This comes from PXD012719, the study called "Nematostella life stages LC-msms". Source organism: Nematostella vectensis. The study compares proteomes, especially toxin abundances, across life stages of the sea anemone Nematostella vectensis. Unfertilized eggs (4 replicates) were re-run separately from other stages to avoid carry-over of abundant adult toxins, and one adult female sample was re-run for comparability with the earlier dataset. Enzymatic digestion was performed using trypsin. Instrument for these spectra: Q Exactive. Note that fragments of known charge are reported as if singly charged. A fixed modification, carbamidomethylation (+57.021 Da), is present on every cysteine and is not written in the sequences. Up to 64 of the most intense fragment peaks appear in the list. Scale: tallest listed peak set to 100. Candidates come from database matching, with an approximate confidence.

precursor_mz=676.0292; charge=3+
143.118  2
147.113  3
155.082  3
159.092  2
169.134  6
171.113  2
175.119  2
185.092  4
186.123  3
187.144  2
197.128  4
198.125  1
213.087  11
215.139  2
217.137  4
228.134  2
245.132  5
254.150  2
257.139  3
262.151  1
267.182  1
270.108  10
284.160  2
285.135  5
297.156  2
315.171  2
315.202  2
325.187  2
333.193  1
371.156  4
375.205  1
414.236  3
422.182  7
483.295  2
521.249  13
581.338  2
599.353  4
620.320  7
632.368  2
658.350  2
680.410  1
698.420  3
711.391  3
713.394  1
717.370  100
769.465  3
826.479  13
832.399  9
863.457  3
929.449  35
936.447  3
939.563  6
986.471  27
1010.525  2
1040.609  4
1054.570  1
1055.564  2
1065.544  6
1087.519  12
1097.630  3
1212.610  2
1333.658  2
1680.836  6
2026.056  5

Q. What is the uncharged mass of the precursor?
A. 2025.066 Da, calculated as (m/z − 1.00728) × 3.

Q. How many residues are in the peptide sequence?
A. 20 residues long.

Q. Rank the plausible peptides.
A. GKVNTVVAGLTGPDPVVCSR
ID confidence: 99%
Other candidates: none in contention

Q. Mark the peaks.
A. 143.118 internal-VA-CO | 155.082 internal-GP | 169.134 internal-PV-CO | 171.113 internal-VA | 175.119 y1 | 185.092 internal-PD-CO | 186.123 b2 | 187.144 internal-LT-CO | 197.128 internal-PV | 213.087 internal-PD | 215.139 internal-LT | 228.134 internal-VAG | 262.151 y2 | 267.182 b3-H2O | 270.108 internal-GPD | 371.156 internal-TGPD | 414.236 internal-VNTV | 422.182 y3 | 521.249 y4 | 581.338 b6-H2O | 599.353 b6 | 620.320 y5 | 680.410 b7-H2O | 698.420 b7 | 717.370 y6 | 769.465 b8 | 826.479 b9 | 832.399 y7 | 929.449 y8 | 939.563 b10 | 986.471 y9 | 1040.609 b11 | 1087.519 y10 | 1097.630 b12

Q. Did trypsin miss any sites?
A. Yes, 1: after K2.

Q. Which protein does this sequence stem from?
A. DJ-1/PfpI domain-containing protein (NEMVEDRAFT_v1g190290, A7SJ12), residues 32 to 51.

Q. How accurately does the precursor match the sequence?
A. The expected m/z is 676.0298, making the error -1.0 ppm.

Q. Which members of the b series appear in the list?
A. b2, b6, b7, b8, b9, b10, b11 and b12.